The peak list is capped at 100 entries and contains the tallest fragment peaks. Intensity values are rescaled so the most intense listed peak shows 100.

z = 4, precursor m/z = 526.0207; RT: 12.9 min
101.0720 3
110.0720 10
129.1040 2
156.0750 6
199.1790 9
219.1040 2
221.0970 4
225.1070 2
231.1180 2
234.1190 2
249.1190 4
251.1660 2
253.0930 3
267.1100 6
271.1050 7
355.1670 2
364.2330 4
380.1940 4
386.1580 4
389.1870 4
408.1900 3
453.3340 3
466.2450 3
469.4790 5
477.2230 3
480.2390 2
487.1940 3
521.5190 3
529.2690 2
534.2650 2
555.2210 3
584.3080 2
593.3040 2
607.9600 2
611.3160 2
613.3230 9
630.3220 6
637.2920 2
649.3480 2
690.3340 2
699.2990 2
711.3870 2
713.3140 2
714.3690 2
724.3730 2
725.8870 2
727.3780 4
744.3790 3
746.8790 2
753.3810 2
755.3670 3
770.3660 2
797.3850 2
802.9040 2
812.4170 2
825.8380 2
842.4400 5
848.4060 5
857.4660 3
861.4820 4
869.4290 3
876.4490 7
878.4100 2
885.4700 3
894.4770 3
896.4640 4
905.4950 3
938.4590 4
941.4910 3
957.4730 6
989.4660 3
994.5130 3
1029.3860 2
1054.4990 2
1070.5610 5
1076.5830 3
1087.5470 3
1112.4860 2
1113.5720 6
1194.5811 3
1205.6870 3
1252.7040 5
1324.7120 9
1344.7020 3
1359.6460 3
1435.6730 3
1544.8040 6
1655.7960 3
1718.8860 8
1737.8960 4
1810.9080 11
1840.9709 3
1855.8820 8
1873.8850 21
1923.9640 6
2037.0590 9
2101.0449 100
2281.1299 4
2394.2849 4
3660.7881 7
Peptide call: LIHEHM(ox)VITDRIENIDH [99%]
PTMs: oxidation on M6
Molecular formula: C90H145N27O29S
Intensity explained: 48%
Bond coverage: 9 of 16
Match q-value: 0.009
Protein's organism: Homo sapiens
Ions assigned:
mz,ion
2101.0449,precursor+
1810.9080,y15-CH4SO+
110.0720,H immonium
1324.7120,y11+
199.1790,a2+
613.3230,y10++
876.4490,b7+
271.1050,y2+
1923.9640,y16-CH4SO+
156.0750,y1+
630.3220,b5+
1544.8040,y13-CH4SO+
469.4790,y15++++
1737.8960,y14+
389.1870,b6++
380.1940,b6-H2O++
364.2330,b3+
727.3780,y12-H2O++
896.4640,y7+
253.0930,y2-H2O+
1344.7020,b11-NH3+
994.5130,y16++
869.4290,y14++
521.5190,precursor-H2O++++
649.3480,b16+++
480.2390,y4-H2O+

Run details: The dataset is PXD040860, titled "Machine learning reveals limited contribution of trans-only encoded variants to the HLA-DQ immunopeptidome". The sample was taken from Homo sapiens. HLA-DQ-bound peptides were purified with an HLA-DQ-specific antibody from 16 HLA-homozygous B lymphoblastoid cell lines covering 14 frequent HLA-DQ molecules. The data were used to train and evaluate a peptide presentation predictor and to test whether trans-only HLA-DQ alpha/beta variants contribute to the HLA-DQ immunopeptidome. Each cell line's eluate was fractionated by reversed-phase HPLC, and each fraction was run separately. Recorded for this sample: run type: fraction series; strain: IHW09093; material: HLA-homozygous B lymphoblastoid cells; medium: RPMI with 15% fetal bovine serum and sodium pyruvate; extract: HLA-DQ-bound peptides (SPVL3 antibody affinity eluate); fraction: RP-HPLC fraction 20. Proteolytic digestion was not part of the sample preparation. MS/MS acquired on TripleTOF 5600.